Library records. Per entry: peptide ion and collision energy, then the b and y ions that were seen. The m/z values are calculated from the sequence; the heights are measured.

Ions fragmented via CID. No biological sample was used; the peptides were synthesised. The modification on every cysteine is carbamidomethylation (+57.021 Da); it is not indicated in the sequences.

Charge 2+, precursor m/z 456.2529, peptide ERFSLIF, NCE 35
166.086 52 y1+
279.170 8 y2+
286.151 2 b2+
373.713 19 b6++
433.219 9 b3+
626.355 2 y5+
633.336 14 b5+
746.420 100 b6+

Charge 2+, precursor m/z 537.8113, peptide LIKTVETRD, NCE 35
227.175 5 b2+
228.663 3 b4++
290.146 2 y2+
355.270 6 b3+
391.194 22 y3+
424.727 100 y7++
456.318 18 b4+
471.293 26 b8++
481.269 13 y8++
520.236 27 y4+
555.386 4 b5+
619.305 30 y5+
684.429 10 b6+
720.352 69 y6+
785.477 2 b7+
848.447 25 y7+

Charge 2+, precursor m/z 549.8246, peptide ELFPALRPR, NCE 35
175.119 6 y1+
243.134 20 b2+
271.182 2 y4++
272.172 15 y2+
306.701 2 y5++
355.227 100 y6++
390.202 3 b3+
414.242 1 b7++
428.273 3 y3+
428.761 75 y7++
485.303 83 y8++
487.255 1 b4+
541.357 82 y4+
612.394 6 y5+
709.447 60 y6+
827.477 9 b7+
856.515 7 y7+
924.530 5 b8+

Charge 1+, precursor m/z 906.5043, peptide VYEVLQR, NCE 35
263.139 3 b2+
303.178 6 y2+
392.182 35 b3+
416.262 6 y3+
491.250 18 b4+
515.330 100 y4+
604.334 11 b5+
644.373 6 y5+
732.393 8 b6+
807.436 5 y6+

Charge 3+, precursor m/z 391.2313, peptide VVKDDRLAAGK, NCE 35
147.113 1 y1+
199.144 8 b2+
279.150 5 b5++
308.200 10 y6++
327.239 4 b3+
346.208 1 y4+
357.201 4 b6++
365.714 100 y7++
423.227 16 y8++
442.266 38 b4+
449.261 2 b8++
484.780 2 b9++
487.275 80 y9++
513.291 5 b10++
536.809 30 y10++
557.293 2 b5+
730.421 5 y7+
845.448 3 y8+

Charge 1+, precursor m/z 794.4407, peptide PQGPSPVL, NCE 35
226.119 1 b2+
283.140 3 b3+
328.223 49 y3+
380.193 2 b4+
415.255 7 y4+
467.225 28 b5+
512.308 26 y5+
564.278 4 b6+
569.329 100 y6+
663.346 77 b7+
697.388 9 y7+

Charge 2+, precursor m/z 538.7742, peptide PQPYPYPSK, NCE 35
226.119 29 b2+
331.198 3 y3+
426.219 1 y7++
486.235 2 b4+
591.314 4 y5+
746.351 2 b6+
754.377 1 y6+
851.430 100 y7+

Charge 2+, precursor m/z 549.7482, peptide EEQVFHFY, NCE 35
182.081 19 y1+
259.092 2 b2+
329.150 9 y2+
385.677 2 b6++
387.151 4 b3+
420.706 12 y6++
459.211 24 b7++
466.208 27 y3+
485.227 4 y7++
486.219 4 b4+
613.277 100 y4+
633.288 2 b5+
712.345 30 y5+
770.347 5 b6+
840.404 7 y6+
917.415 19 b7+

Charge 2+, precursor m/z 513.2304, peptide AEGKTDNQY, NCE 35
182.081 44 y1+
201.087 15 b2+
258.108 8 b3+
310.140 13 y2+
386.203 5 b4+
422.693 100 b8++
424.183 15 y3+
477.712 10 y8++
487.251 21 b5+
539.210 5 y4+
602.278 8 b6+
640.257 5 y5+
716.321 13 b7+
768.352 21 y6+
825.374 38 y7+
844.380 49 b8+

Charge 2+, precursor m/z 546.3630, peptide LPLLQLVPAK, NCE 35
211.144 9 b2+
218.150 3 y2+
315.203 63 y3+
324.228 16 b3+
328.211 1 y6++
384.753 1 y7++
414.271 25 y4+
437.312 10 b4+
441.295 4 y8++
489.821 100 y9++
527.355 16 y5+
565.371 10 b5+
655.414 29 y6+
678.455 17 b6+
768.498 26 y7+
777.523 47 b7+
881.582 28 y8+
945.613 7 b9+
978.635 7 y9+

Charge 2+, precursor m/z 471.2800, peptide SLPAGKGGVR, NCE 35
201.123 2 b2+
322.696 1 y7++
371.222 100 y8++
388.230 4 y4+
427.764 2 y9++
573.347 5 y6+
644.384 2 y7+
741.437 12 y8+